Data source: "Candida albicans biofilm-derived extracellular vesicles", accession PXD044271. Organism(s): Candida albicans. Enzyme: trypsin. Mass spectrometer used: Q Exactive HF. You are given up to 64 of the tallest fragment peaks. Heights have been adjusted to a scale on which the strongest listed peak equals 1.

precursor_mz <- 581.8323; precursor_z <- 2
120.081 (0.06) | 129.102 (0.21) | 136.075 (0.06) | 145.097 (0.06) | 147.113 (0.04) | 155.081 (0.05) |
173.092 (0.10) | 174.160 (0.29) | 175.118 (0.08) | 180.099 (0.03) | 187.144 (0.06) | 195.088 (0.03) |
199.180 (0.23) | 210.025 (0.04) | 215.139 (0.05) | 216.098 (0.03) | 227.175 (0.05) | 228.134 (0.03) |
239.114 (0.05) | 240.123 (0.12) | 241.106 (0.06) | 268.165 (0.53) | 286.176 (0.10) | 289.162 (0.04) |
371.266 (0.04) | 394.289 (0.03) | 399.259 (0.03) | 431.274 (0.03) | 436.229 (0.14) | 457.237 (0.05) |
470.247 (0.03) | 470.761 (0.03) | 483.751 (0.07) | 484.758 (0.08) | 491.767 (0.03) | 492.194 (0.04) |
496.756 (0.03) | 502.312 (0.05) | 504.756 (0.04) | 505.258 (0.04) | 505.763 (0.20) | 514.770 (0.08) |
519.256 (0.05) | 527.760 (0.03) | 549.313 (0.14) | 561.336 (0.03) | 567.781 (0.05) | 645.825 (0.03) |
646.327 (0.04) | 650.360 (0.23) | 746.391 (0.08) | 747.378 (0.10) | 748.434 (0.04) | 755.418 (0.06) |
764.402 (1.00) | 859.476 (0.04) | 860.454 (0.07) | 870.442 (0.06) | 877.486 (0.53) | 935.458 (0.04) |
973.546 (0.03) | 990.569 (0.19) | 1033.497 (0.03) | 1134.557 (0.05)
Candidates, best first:
1) ATLINTLFNR (secure, 99%)
Calculated mass: 1161.6506 Da
Precursor error: -0.5 ppm
Matched intensity: 64%
Bond coverage: 8 of 9
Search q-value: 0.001
Residues the ladder does not order: A1-T2
Fragment matches:
y6 764.40
y7 877.49
b3-H2O 268.17
internal-LI-CO 199.18
y5 650.36
y8 990.57
y4 549.31
y3 436.23
y6-NH3 747.38
b2 173.09
b3 286.18
y6-H2O 746.39
y1 175.12
y7-NH3 860.45
imm. F 120.08
internal-TL-CO 187.14
a2 145.10
internal-LI 227.18
b2-H2O 155.08
internal-TL 215.14
y7-H2O 859.48
a4 371.27
y2 289.16
y8-NH3 973.55
internal-NT 216.10
internal-IN 228.13
b4 399.26